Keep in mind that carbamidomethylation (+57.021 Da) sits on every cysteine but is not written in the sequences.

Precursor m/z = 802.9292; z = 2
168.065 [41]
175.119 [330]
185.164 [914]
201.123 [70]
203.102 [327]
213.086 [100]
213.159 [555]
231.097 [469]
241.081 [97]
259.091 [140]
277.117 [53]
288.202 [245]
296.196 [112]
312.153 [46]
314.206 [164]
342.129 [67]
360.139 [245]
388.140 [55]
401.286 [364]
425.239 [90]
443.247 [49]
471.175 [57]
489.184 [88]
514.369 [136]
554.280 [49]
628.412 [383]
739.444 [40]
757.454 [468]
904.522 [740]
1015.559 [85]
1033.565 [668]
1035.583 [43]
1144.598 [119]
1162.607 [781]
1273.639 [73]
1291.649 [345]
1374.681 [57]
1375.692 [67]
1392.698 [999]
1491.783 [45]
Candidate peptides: {"LVTEEEFENIIIR": "99%"}
Mods: none; Molecular formula: C72H117N17O24; Theoretical neutral mass: 1603.8457 Da; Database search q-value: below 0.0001; Protein: Efflux pump membrane transporter (mexF, Q9I0Y8); Protein positions: 243-255; Precursor neutral mass: 1603.844 Da
Ion assignments:
168.065 [41] [none]
175.119 [330] [y_1]
185.164 [914] [a_2]
201.123 [70] [internal VT]
203.102 [327] [internal TE-CO]
213.086 [100] [internal TE-H2O]
213.159 [555] [b_2]
231.097 [469] [internal TE]
241.081 [97] [internal EE-H2O]
259.091 [140] [internal EE]
277.117 [53] [internal EF]
288.202 [245] [y_2]
296.196 [112] [b_3-H2O]
312.153 [46] [none]
314.206 [164] [b_3]
342.129 [67] [internal TEE-H2O]
360.139 [245] [internal TEE]
388.140 [55] [none]
401.286 [364] [y_3]
425.239 [90] [b_4-H2O]
443.247 [49] [b_4]
471.175 [57] [none]
489.184 [88] [internal TEEE]
514.369 [136] [y_4]
554.280 [49] [b_5-H2O]
628.412 [383] [y_5]
739.444 [40] [y_6-H2O]
757.454 [468] [y_6]
904.522 [740] [y_7]
1015.559 [85] [y_8-H2O]
1033.565 [668] [y_8]
1035.583 [43] [none]
1144.598 [119] [y_9-H2O]
1162.607 [781] [y_9]
1273.639 [73] [y_10-H2O]
1291.649 [345] [y_10]
1374.681 [57] [y_11-H2O]
1375.692 [67] [y_11-H2O M+1]
1392.698 [999] [y_11]
1491.783 [45] [none]

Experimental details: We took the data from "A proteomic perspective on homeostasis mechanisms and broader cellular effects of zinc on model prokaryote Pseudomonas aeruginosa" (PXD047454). Taxonomy: Pseudomonas aeruginosa PAO1. Sample details: material: cells; medium: M9 minimal medium; time: 16 h (mid-log phase). Proteins were cut into peptides with trypsin. The experiment used Q Exactive as its mass spectrometer.